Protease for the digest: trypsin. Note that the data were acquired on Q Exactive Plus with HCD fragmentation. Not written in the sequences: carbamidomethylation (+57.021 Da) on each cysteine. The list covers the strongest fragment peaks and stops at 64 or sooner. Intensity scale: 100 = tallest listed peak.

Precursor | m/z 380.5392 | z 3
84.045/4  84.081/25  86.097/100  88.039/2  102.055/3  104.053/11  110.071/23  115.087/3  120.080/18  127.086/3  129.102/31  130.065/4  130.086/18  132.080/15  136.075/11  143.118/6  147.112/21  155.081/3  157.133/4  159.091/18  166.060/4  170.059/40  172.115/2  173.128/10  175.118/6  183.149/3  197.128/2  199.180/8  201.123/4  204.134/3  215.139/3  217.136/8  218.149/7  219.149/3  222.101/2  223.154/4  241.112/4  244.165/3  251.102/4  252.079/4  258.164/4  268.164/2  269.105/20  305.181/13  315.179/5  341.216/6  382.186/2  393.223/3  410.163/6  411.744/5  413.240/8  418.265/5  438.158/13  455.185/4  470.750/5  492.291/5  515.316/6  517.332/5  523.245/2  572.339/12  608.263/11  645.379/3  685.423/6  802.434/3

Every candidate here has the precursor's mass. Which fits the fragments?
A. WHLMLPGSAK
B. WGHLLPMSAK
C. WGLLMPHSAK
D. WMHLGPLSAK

D (WMHLGPLSAK).

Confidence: almost certain, 99%
Labelled peaks: 84.081 imm. K-NH3; 86.097 imm. L/I; 104.053 imm. M; 110.071 imm. H; 127.086 internal GP-CO; 129.102 y1-H2O; 130.086 y1-NH3; 147.112 y1; 155.081 internal GP; 159.091 imm. W; 201.123 y2-NH3; 218.149 y2; 241.112 internal MH-CO; 258.164 y5++; 268.164 internal LGP; 269.105 internal MH; 305.181 y3; 411.744 y8++; 418.265 y4; 455.185 b3; 515.316 y5; 572.339 y6; 685.423 y7